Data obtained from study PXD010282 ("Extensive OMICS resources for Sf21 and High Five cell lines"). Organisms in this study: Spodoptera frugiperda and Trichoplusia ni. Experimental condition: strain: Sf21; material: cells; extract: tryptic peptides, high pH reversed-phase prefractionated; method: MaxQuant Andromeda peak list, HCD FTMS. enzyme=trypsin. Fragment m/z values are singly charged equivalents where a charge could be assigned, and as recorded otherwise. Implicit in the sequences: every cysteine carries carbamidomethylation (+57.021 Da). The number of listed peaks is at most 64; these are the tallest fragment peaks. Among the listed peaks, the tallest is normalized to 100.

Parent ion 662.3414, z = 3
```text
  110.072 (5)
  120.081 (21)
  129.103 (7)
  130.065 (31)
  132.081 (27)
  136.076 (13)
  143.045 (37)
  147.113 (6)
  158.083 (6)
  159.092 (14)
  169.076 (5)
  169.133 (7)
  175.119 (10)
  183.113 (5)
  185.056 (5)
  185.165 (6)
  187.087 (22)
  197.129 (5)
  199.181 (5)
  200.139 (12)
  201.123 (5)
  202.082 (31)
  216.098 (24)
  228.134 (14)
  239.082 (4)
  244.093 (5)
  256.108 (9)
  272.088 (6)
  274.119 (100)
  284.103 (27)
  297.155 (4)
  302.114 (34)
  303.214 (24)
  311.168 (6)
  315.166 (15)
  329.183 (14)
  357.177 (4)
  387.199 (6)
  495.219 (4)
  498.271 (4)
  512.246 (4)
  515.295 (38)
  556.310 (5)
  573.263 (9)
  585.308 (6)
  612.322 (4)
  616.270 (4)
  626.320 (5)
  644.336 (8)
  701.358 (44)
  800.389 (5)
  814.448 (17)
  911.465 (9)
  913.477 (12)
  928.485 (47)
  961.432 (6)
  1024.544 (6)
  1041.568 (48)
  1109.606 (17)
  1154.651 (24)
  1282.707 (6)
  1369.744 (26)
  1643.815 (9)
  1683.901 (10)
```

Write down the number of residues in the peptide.
17 residues long.

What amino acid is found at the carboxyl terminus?
K, lysine.

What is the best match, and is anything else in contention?
- DWSNLSQILNLGEPDRK | 99%

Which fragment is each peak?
[(129.10, "y1-H2O"), (147.11, "y1"), (159.09, "immonium W"), (183.11, "int(LS-H2O)"), (200.14, "int(NL-CO)"), (201.12, "int(LS)"), (202.08, "int(SN)"), (216.10, "int(SQ)"), (228.13, "int(NL)"), (274.12, "a2"), (284.10, "b2-H2O"), (297.16, "int(SNL-H2O)"), (302.11, "b2"), (303.21, "y2"), (315.17, "int(SNL)"), (329.18, "int(LSQ)"), (498.27, "y4-NH3"), (515.30, "y4"), (616.27, "b5"), (626.32, "y5-H2O"), (644.34, "y5"), (701.36, "y6"), (814.45, "y7"), (911.47, "y8-NH3"), (928.49, "y8"), (1024.54, "y9-NH3"), (1041.57, "y9"), (1154.65, "y10"), (1282.71, "y11"), (1369.74, "y12"), (1683.90, "y15")]

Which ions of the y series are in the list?
y1, y2, y4, y5, y6, y7, y8, y9, y10, y11, y12 and y15.